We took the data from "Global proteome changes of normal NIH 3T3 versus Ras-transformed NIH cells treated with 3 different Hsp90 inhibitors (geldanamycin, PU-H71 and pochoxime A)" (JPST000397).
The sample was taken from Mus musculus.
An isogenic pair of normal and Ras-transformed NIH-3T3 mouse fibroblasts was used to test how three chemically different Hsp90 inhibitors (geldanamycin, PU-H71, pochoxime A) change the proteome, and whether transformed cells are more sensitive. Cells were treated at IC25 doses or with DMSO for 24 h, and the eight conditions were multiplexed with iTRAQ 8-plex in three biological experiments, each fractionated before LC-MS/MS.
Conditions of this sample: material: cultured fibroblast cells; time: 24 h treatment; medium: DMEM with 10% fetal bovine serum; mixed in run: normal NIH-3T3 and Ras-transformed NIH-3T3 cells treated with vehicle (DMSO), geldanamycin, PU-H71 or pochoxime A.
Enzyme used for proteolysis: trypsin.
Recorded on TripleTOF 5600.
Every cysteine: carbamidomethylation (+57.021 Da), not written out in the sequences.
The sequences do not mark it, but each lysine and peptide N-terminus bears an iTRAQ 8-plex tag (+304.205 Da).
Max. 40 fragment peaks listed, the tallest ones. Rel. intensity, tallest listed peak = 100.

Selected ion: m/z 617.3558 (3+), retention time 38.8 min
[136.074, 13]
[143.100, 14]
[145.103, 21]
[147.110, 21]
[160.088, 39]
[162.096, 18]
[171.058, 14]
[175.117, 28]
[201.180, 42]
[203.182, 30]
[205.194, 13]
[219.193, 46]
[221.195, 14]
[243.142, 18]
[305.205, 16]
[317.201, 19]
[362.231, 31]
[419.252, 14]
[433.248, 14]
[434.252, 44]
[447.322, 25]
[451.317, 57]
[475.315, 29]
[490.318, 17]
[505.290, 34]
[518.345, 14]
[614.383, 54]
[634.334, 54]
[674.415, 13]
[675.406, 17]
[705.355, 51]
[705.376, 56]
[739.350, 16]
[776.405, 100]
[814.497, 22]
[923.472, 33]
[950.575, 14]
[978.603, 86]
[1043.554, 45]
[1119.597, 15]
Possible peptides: {"EAEAAFLTVYK": "99%"}
Modified residues: only the fixed ones
Molecular formula: C72[13C]14H136N18[15N]2O24
Mass error: +0.5 ppm
Explained intensity: 39%
Cleavages seen: 9 of 10
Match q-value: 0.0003
From protein: Homeobox protein cut-like 1 (Cux1, P53564)
Protein's organism: Mus musculus
Precursor neutral mass: 1849.046 Da
Ion assignments:
- y1, 451.317
- y2, 614.383
- y4, 814.497
- b1, 434.252
- b2, 505.290
- b3, 634.334
- b4, 705.376
- b5, 776.405
- b6, 923.472
- b8-H2O, 1119.597
- Imm-Y, 136.074